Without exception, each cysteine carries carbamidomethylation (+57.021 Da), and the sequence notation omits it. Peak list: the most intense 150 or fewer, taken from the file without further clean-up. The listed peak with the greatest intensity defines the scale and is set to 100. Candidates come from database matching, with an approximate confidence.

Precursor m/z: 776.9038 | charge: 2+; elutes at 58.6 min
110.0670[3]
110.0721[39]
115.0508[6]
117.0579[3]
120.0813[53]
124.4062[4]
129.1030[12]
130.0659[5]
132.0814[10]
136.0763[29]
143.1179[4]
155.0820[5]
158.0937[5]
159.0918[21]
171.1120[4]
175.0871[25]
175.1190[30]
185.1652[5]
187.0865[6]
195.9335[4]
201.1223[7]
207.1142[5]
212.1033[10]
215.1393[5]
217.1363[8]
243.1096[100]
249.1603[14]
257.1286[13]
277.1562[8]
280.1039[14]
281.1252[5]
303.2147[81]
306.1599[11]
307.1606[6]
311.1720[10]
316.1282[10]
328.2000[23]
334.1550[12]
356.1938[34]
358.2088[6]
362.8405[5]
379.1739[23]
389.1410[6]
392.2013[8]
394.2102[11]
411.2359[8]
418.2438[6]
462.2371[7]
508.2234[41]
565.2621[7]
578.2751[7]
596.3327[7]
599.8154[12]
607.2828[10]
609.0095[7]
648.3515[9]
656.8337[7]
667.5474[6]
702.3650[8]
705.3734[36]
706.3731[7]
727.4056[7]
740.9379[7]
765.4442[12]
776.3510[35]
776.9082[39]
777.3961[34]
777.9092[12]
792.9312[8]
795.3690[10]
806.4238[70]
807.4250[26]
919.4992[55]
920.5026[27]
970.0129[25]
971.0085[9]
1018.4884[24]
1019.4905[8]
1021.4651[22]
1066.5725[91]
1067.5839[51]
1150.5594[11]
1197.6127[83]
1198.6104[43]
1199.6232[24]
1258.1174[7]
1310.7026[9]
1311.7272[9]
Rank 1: GGQIMFLTGMVDKR (prob. 0.99)
Elemental formula: C67H113N19O19S2
Share of listed intensity explained: 58%
Bond coverage: 11 of 13
From protein: Eukaryotic peptide chain release factor GTP-binding subunit ERF3B (GSPT2, Q8IYD1)
Protein's organism: Homo sapiens
Observed mass: 1551.793 Da
Matched peaks: 243.11 b3+; 1066.57 y9+; 1197.61 y10+; 303.21 y2+; 806.42 y7+; 919.50 y8+; 120.08 F immonium; 1067.58 y9+ M+1; 1198.61 y10+ M+1; 776.91 parent++; 705.37 y6+; 356.19 b4+; 175.12 y1+; 920.50 y8+ M+1; 807.43 y7+ M+1; 1199.62 y10+ M+2; 1018.49 b10-H2O+; 328.20 a4+; 1310.70 y11+; 648.35 y5+; 392.20 int IMF; 1019.49 b10-H2O+ M+1; 706.37 y6+ M+1; 418.24 y3+; 115.05 b2+; 158.09 y1-NH3+; 215.14 int LT

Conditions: The sample was obtained from Homo sapiens. Fragmented by HCD.